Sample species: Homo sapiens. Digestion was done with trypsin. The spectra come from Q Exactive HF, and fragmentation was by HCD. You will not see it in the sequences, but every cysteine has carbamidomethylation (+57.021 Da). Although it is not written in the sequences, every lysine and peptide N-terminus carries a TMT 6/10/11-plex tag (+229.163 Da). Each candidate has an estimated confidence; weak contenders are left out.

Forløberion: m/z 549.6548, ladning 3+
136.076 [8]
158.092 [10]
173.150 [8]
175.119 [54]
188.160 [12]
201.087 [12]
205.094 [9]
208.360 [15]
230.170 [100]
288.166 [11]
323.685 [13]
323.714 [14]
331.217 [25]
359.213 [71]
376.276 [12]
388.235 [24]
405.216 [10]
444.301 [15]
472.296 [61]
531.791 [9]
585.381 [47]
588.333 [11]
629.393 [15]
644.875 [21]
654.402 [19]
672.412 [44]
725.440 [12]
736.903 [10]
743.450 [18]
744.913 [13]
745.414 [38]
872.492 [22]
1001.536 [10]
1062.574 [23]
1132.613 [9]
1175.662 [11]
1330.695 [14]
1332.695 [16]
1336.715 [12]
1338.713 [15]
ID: ELLSAEENKR
ID confidence: near certain
PTMs: only the fixed ones; Elemental formula: C65[13C]8H125N17[15N]2O23; Error: +1.3 ppm; Explained intensity: 74%; Backbone bonds with an ion: 8 of 9; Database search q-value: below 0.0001; Protein: SAFB-like transcription modulator (SLTM, Q9NWH9); Residues: 141-150; Stretches of unproven order: N8-K9
Ions assigned:
intact tag	230.17
b1	359.21
b2	472.30
y1	175.12
b3	585.38
b4	672.41
a1	331.22
y4^2	388.24
y7	1062.57
b6	872.49
y9^2	644.88
b4-H2O	654.40
b5	743.45
y3-NH3	629.39
a2	444.30
y3^2	323.71
b5-H2O	725.44
internal AE	201.09
y8	1175.66
y8^2	588.33
y1-NH3	158.09
b7	1001.54
y7^2	531.79